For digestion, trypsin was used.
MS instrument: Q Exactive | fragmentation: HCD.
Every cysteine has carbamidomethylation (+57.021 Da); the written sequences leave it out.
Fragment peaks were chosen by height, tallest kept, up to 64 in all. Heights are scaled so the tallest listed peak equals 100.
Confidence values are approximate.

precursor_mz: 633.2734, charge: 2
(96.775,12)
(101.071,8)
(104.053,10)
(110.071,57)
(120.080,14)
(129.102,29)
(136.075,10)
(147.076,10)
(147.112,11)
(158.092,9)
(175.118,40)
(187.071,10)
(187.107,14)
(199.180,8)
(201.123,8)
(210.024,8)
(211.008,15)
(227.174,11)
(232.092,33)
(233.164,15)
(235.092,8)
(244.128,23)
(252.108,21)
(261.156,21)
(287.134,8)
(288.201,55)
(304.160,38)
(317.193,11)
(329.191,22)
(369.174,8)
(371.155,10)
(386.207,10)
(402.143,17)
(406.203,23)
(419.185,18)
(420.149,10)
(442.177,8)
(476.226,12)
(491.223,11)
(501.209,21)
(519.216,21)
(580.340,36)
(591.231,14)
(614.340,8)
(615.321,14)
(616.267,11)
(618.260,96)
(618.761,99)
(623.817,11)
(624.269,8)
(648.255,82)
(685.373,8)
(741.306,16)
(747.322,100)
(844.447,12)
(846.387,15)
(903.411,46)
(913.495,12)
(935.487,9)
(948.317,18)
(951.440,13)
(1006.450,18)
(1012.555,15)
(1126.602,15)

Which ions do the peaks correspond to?
175.12,y1
304.16,y2
419.19,y3
591.23,y5
648.26,y6
747.32,y7
846.39,y8
903.41,y9
232.09,b3
420.15,b5
519.22,b6
158.09,y1-17
287.13,y2-17
402.14,b5-18
501.21,b6-18
491.22,a6
624.27,prec-18^2
104.05,Imm-M

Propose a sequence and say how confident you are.
SGSMGVVGGN(deam)DER
Assignment confidence: 98%

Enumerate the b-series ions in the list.
b3, b5 and b6.

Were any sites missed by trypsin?
Zero missed sites.

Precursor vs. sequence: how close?
Expected m/z 633.2750; deviation -2.5 ppm.

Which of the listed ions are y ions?
y1, y2, y3, y5, y6, y7, y8 and y9.